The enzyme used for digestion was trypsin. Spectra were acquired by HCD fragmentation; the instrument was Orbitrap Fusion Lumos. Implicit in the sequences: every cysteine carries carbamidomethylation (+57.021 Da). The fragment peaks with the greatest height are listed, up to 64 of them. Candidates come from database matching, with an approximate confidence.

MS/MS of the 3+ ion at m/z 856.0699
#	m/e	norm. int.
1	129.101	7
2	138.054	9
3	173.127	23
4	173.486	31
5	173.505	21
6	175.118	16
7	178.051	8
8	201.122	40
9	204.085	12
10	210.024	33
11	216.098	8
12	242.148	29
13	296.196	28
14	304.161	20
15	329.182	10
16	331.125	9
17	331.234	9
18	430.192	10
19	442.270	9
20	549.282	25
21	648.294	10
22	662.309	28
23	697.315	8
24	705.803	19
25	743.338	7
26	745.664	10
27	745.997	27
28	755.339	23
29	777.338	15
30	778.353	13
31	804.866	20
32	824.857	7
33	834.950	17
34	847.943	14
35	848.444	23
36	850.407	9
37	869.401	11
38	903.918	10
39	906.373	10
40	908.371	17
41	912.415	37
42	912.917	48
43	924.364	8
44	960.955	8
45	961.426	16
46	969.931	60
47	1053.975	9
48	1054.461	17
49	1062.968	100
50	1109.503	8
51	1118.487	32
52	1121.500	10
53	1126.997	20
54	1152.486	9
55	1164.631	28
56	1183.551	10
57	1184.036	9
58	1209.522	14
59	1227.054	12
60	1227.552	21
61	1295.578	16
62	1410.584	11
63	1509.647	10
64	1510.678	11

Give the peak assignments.
175.118 [y1] | 304.161 [y2] | 662.309 [y6] | 777.338 [y7] | 906.373 [y8] | 1121.500 [y10] | 1295.578 [y12] | 648.294 [y12++] | 1410.584 [y13] | 705.803 [y13++] | 1509.647 [y14] | 755.339 [y14++] | 804.866 [y15++] | 912.415 [y17++] | 969.931 [y18++] | 1062.968 [y19++] | 1126.997 [y20++] | 1183.551 [y21++] | 1227.054 [y22++] | 201.122 [b2] | 442.270 [b4] | 903.918 [y17-NH3++] | 961.426 [y18-NH3++] | 1053.975 [y19-H2O++] | 1054.461 [y19-NH3++] | 1118.487 [y20-NH3++] | 296.196 [b3-H2O] | 173.127 [a2] | 850.407 [parent-NH3+++] | 216.098 [int(SQ)] | 242.148 [int(LQ)] | 329.182 [int(SLQ)] | 331.125 [int(DSQ)] | 430.192 [int(DSQV)] | 912.917 [y17++ isotope] | 1227.552 [y22++ isotope]

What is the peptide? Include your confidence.
ISLQWDSQVVDSSSKEDGTAEER
Probability: 0.99

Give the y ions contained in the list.
y1, y2, y6, y7, y8, y10, y12, y13, y14, y15, y17, y18, y19, y20, y21 and y22.

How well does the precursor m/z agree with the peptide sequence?
The expected m/z is 856.0683, making the error +1.9 ppm.